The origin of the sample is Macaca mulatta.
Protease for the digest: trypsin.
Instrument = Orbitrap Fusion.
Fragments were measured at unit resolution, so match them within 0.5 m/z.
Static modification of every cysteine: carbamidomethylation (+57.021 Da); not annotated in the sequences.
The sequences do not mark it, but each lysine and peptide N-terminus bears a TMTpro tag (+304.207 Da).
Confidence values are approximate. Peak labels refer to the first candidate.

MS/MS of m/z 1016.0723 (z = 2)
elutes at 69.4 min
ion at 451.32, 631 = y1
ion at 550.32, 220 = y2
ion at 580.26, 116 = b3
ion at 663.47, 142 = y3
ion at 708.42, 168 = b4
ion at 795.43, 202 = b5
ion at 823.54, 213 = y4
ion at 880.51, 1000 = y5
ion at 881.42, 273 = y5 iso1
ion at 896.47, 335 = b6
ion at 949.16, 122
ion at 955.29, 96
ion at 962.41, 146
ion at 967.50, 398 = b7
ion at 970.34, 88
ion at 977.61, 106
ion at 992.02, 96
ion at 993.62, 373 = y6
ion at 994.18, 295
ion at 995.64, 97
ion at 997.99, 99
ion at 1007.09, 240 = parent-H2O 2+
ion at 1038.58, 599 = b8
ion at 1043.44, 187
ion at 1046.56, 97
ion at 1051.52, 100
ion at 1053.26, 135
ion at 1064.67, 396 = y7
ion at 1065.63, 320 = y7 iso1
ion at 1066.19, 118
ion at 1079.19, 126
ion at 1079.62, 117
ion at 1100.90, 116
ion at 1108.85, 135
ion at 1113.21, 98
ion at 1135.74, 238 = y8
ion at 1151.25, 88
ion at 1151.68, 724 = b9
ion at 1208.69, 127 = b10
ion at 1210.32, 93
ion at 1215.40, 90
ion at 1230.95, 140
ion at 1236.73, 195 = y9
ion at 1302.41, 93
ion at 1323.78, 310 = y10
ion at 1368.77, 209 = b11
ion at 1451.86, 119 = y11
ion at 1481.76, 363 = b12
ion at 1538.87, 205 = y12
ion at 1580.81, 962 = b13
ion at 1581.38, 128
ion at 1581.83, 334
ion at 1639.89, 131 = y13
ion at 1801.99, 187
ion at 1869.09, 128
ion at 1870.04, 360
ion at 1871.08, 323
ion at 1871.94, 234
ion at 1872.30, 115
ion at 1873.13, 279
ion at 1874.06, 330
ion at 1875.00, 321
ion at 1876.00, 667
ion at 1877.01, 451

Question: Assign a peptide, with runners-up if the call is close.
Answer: STSQSTAALGCLVK
Probability: 99%

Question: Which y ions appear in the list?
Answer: y1, y2, y3, y4, y5, y6, y7, y8, y9, y10, y11, y12 and y13.

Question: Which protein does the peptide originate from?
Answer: Ig-like domain-containing protein (F7HL06), residues 55 to 68; it is shared, with other genes numbering 8.

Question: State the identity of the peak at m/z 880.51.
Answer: At m/z 880.51: y5, corresponding to the last 5 residues (GCLVK), charge 1+.

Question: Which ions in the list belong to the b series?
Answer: b3, b4, b5, b6, b7, b8, b9, b10, b11, b12 and b13.